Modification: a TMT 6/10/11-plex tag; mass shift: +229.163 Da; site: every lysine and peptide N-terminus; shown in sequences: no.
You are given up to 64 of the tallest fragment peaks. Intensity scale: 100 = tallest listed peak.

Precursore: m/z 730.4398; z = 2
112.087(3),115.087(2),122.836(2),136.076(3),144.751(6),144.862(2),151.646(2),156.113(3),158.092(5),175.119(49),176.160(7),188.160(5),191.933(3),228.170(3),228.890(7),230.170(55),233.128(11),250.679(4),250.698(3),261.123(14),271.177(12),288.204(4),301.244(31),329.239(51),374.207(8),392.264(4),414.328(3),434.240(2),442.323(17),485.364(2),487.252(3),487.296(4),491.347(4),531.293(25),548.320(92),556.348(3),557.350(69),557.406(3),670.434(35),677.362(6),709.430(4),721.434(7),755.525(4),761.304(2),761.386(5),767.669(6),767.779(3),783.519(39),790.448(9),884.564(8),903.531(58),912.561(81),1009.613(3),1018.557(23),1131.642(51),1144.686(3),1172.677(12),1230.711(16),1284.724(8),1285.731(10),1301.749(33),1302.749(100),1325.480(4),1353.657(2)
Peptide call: VIDLLEPYLR, probability 99%
Error: +0.1 ppm; Intensity explained: 75%; Bonds covered: 9 of 9; From protein: ATP synthase subunit beta (atpD, A0A171J9P8); Residues: 138-147; Species: Lacticaseibacillus rhamnosus; Neutral mass: 1458.865 Da
Identified fragments: 175.119 (y(1)) | 288.204 (y(2)) | 548.320 (y(4)) | 677.362 (y(5)) | 790.448 (y(6)) | 903.531 (y(7)) | 1018.557 (y(8)) | 1131.642 (y(9)) | 329.239 (b(1)) | 442.323 (b(2)) | 557.350 (b(3)) | 670.434 (b(4)) | 783.519 (b(5)) | 912.561 (b(6)) | 1009.613 (b(7)) | 1172.677 (b(8)) | 158.092 (y(1)-NH3) | 271.177 (y(2)-NH3) | 434.240 (y(3)-NH3) | 531.293 (y(4)-NH3) | 301.244 (a(1)) | 414.328 (a(2)) | 755.525 (a(5)) | 884.564 (a(6)) | 1144.686 (a(8)) | 721.434 (precursor-H2O++) | 233.128 (int PY-CO) | 261.123 (int PY) | 374.207 (int PYL) | 112.087 (R-NH3 immonium) | 136.076 (Y immonium) | 230.170 (cleaved tag)

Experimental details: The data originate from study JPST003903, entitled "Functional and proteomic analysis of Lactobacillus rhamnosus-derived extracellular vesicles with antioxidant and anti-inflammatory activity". The sample is from Lacticaseibacillus rhamnosus. The digesting enzyme was trypsin. Ions fragmented via HCD.